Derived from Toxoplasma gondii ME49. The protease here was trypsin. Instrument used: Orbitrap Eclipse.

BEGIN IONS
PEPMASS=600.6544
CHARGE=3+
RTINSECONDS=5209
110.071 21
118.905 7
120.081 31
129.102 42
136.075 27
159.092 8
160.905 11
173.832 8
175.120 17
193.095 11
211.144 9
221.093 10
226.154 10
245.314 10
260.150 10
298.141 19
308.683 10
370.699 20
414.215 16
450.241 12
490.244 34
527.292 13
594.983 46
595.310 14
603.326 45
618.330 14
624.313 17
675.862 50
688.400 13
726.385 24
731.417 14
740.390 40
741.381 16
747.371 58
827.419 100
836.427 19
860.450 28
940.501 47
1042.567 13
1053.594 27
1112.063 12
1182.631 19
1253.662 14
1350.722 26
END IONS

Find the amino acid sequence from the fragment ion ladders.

In neutral form, the 3+ precursor at m/z 600.6544 has a mass of 1798.941 Da.

Start at 19.018 (water plus a proton) and follow the y series from the C-terminus:
y1 175.120: +156.102 = R
y3 490.244: +315.124 = a gap consistent with E + W
y4 603.326: +113.082 = L/I
y5 740.390: +137.064 = H
y6 827.419: +87.029 = S
y7 940.501: +113.082 = L/I
y8 1053.594: +113.093 = L/I
y9 1182.631: +129.037 = E
y10 1253.662: +71.031 = A
y11 1350.722: +97.060 = P
Remaining mass between the last y ion and MH+: 449.23 = an open gap

Take a proton (1.007) as the start and read the b series from the N-terminus:
b 450.241: +449.234 = an open gap
b 618.330: +168.089 = a gap consistent with A + P
b 747.371: +129.041 = E
b 860.450: +113.079 = L/I

The steps fix <gap 449.234>PAELLSHL<gap 315.124>R, where a mass stands for residues that they leave open. Read L as L or I.

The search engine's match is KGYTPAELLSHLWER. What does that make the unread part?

Gap 449.234 -> KGYT (449.227)
Gap 315.124 -> WE (315.122)
The peptide's calculated mass is 1798.937 Da.

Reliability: 0.99
Marked peaks: 110.07 -> Imm-H; 136.08 -> Imm-Y; 159.09 -> Imm-W; 175.12 -> y1; 221.09 -> int(GY); 298.14 -> int(PAE); 370.70 -> y5++; 414.22 -> y6++; 450.24 -> b4; 490.24 -> y3; 527.29 -> y8++; 594.98 -> parent-NH3+++; 603.33 -> y4; 618.33 -> b6; 675.86 -> y11++; 726.39 -> y12++; 740.39 -> y5; 747.37 -> b7; 827.42 -> y6; 836.43 -> y14++; 860.45 -> b8; 940.50 -> y7; 1042.57 -> b10-H2O; 1053.59 -> y8; 1182.63 -> y9; 1253.66 -> y10; 1350.72 -> y11